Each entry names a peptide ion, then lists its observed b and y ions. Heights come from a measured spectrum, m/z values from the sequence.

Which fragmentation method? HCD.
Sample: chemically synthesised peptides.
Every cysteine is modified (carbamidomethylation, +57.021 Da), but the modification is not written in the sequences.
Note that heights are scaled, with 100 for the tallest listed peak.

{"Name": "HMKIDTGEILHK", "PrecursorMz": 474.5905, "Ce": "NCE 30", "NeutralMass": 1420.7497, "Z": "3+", "peak_mz": [147.113, 199.104, 255.646, 255.674, 269.107, 284.172, 313.160, 348.706, 363.684, 392.195, 397.202, 397.256, 399.229, 456.716, 513.258, 569.800, 577.332, 625.313, 638.329, 639.382, 642.853, 696.404, 726.360, 783.382, 797.452, 1025.508, 1138.593], "intensity": [100, 6, 6, 4, 78, 90, 79, 17, 23, 14, 22, 44, 32, 74, 64, 17, 19, 48, 35, 30, 27, 87, 8, 5, 55, 41, 38], "annotation": ["y1", "b3++", "b4++", "y4++", "b2", "y2", "b5++", "y6++", "b6++", "b7++", "b3", "y3", "y7++", "b8++", "b9++", "b10++", "y10++", "b5", "b11++", "y5", "y11++", "y6", "b6", "b7", "y7", "b9", "b10"]}

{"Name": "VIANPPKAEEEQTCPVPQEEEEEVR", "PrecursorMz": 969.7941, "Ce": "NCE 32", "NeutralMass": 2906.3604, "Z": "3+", "peak_mz": [175.119, 213.160, 274.187, 284.197, 398.240, 403.230, 495.293, 524.233, 532.273, 572.759, 589.806, 653.836, 661.315, 670.820, 704.359, 750.835, 784.375, 790.358, 791.477, 919.400, 1047.459, 1049.563, 1144.512, 1178.605, 1207.045, 1243.580, 1255.571, 1306.664, 1312.593, 1340.633, 1407.711, 1500.663, 1567.742, 1601.711, 1763.863], "intensity": [6, 21, 10, 7, 11, 4, 2, 1, 5, 35, 2, 3, 5, 1, 3, 2, 1, 7, 1, 14, 6, 2, 100, 6, 1, 5, 5, 3, 1, 41, 2, 5, 3, 3, 2], "annotation": ["y1", "b2", "y2", "b3", "b4", "y3", "b5", "y8++", "y4", "y9++", "b11++", "b12++", "y5", "y11++", "b13++", "y12++", "b14++", "y6", "b8", "y7", "y8", "b10", "y9", "b11", "y20++", "y10", "y21++", "b12", "y22++", "y11", "b13", "y12", "b14", "y13", "b16"]}

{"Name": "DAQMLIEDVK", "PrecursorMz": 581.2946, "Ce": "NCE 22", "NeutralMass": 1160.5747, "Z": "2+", "peak_mz": [147.113, 187.071, 246.181, 315.130, 358.713, 361.208, 424.233, 446.170, 488.263, 490.251, 523.781, 559.254, 603.335, 672.339, 716.419, 801.381, 847.459, 916.408, 975.518, 1015.477], "intensity": [14, 28, 12, 62, 1, 16, 1, 34, 60, 48, 5, 37, 76, 15, 76, 5, 100, 3, 19, 6], "annotation": ["y1", "b2", "y2", "b3", "y6++", "y3", "y7++", "b4", "y8++", "y4", "y9++", "b5", "y5", "b6", "y6", "b7", "y7", "b8", "y8", "b9"]}